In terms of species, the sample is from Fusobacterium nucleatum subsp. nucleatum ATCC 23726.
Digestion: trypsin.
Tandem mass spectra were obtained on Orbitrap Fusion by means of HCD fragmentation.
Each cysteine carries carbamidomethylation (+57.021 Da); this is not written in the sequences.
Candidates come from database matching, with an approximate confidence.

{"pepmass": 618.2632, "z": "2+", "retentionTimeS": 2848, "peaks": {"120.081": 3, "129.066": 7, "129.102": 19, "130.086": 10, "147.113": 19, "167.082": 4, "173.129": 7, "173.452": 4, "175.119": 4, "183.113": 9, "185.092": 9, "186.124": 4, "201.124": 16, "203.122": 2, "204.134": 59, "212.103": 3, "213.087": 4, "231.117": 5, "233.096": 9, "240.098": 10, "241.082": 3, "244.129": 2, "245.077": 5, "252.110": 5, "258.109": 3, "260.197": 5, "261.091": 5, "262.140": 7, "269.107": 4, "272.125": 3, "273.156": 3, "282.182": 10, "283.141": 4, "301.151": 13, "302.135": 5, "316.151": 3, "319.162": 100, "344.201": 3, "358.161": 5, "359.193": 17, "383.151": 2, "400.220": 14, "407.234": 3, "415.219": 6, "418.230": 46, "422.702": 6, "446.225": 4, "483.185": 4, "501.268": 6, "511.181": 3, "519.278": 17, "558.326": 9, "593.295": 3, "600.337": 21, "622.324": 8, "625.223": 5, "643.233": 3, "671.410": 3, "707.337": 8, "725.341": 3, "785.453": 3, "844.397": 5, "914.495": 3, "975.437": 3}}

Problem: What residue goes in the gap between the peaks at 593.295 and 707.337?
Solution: The spacing comes out at 114.042. That corresponds to asparagine (N), residue mass 114.043.

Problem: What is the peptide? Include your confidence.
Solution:
1) EMMHNFSPDK (confidence 0.99)

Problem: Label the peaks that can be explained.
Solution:
ion	m/z
y1	147.113
y2	262.140
y3	359.193
y4	446.225
y5	593.295
y6	707.337
y7	844.397
y7^2	422.702
y8	975.437
b2	261.091
b5	643.233
y1-18	129.102
y1-17	130.086
y2-18	244.129
b4-18	511.181
b5-18	625.223
a2	233.096
imm. F	120.081

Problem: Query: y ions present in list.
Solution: y1, y2, y3, y4, y5, y6, y7 and y8.

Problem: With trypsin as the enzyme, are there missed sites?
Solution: Count: 0.

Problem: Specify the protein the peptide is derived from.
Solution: Adenylosuccinate lyase (purB, D5RBX9), residues 18 to 27.